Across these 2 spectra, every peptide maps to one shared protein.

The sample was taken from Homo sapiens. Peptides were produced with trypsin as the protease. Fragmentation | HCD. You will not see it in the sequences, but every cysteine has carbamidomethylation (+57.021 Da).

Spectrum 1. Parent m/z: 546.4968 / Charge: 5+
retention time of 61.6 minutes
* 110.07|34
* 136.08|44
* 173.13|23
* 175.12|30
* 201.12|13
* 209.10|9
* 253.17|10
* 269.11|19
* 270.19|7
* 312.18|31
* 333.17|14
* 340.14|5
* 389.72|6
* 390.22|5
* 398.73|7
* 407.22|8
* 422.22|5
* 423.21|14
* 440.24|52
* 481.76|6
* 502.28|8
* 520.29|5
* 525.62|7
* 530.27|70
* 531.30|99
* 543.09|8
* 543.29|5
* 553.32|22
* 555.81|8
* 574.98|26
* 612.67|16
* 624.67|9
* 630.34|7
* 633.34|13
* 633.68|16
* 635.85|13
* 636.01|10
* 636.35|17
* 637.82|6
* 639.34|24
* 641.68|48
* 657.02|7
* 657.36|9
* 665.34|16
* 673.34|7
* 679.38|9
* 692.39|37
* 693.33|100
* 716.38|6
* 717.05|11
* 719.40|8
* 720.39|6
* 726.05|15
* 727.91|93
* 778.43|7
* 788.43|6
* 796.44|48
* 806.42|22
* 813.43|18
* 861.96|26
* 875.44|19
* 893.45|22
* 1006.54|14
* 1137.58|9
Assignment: LRMEYLSLMHAIVRTTPYLQHR
Posterior probability: 99%
Annotated peaks: y1 175.12, y2 312.18, y3 440.24, y4 553.32, y5 716.38, y6 813.43, y6²⁺ 407.22, y10²⁺ 635.85, y11²⁺ 692.39, y12²⁺ 727.91, y13²⁺ 796.44, y13³⁺ 531.30, y14²⁺ 861.96, y14³⁺ 574.98, y15³⁺ 612.67, y16³⁺ 641.68, y17³⁺ 679.38, b2 270.19, b4 530.27, b5 693.33, b6 806.42, b7 893.45, b8 1006.54, b9 1137.58, b10²⁺ 637.82, b11²⁺ 673.34, b16³⁺ 639.34, b18³⁺ 726.05, y3-H2O 422.22, y3-NH3 423.21, y12-NH3²⁺ 719.40, b2-NH3 253.17, b7-H2O 875.44, a4 502.28, a5 665.34, a6 778.43, precursor-NH3⁵⁺ 543.09, int LS-CO 173.13, int LS 201.12, int HA 209.10, int MH 269.11, int MHA 340.14, imm H 110.07, imm Y 136.08

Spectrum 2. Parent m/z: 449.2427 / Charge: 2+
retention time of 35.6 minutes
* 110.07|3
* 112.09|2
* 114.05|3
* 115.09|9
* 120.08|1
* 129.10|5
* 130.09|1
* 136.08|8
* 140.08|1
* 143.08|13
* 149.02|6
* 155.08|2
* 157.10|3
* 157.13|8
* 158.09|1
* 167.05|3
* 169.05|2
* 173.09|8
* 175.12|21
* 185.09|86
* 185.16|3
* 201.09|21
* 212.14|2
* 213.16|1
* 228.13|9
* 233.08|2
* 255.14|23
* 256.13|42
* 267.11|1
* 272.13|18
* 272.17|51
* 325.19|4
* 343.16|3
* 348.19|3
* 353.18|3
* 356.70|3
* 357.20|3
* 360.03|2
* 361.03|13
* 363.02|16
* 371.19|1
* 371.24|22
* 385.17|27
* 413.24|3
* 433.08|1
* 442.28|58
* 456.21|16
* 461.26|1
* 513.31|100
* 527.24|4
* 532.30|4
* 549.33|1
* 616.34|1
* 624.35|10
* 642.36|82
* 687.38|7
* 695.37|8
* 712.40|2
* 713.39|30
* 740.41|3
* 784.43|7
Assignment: [+42.0106]-AAAEAAVPR
Posterior probability: 99%
Annotated peaks: y1 175.12, y2 272.17, y3 371.24, y4 442.28, y5 513.31, y6 642.36, y7 713.39, y7²⁺ 357.20, y8 784.43, b1 114.05, b2 185.09, b3 256.13, b4 385.17, b5 456.21, b6 527.24, y1-NH3 158.09, y2-NH3 255.14, y6-H2O 624.35, a2 157.10, a3 228.13, int AA-CO 115.09, int AA 143.08, int AE-CO 173.09, int AE 201.09, int AAE 272.13, int AAEA 343.16, int EAAV 371.19, imm R-NH3 112.09

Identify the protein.
NCK-interacting protein with SH3 domain (NCKIPSD, Q9NZQ3).

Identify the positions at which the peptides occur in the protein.
AAAEAAVPR (302-310), LRMEYLSLMHAIVRTTPYLQHR (656-677).

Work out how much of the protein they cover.
The sequence coverage is 31 of 722 residues, equal to 4%.